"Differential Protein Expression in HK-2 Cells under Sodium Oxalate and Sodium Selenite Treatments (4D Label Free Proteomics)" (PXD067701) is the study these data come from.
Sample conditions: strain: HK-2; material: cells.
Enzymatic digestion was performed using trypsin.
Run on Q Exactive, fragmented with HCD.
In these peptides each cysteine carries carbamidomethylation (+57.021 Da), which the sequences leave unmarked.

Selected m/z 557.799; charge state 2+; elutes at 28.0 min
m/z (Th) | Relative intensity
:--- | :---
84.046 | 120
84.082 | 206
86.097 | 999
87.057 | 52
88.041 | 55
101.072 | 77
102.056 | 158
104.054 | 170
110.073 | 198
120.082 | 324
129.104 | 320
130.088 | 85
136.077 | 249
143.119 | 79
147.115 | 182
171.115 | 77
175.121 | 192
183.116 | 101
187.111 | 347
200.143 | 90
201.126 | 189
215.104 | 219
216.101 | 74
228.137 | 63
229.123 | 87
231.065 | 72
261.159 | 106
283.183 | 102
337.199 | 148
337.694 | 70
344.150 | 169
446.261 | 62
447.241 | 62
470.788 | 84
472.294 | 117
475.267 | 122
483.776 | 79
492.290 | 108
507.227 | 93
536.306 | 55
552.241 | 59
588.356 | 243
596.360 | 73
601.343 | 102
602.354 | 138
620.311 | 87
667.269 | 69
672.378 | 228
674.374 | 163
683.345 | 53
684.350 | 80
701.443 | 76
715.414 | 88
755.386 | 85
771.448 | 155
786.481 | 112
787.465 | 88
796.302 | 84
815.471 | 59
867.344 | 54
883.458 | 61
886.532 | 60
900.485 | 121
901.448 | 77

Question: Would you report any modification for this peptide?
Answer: Nope.

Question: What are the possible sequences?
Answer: {"DVEVAESPLR": "secure, 99%"}

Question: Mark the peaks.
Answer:
ion	m/z
immonium E-H2O	84.046
immonium L/I	86.097
a1	88.041
immonium E	102.056
y1	175.121
a2	187.111
b2	215.104
b3	344.150
y4	472.294
y5	601.343
y6	672.378
y7	771.448
y8-NH3	883.458
y8	900.485

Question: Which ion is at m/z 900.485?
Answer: That peak, m/z 900.485, is y8: the last 8 residues (EVAESPLR), charge 1+.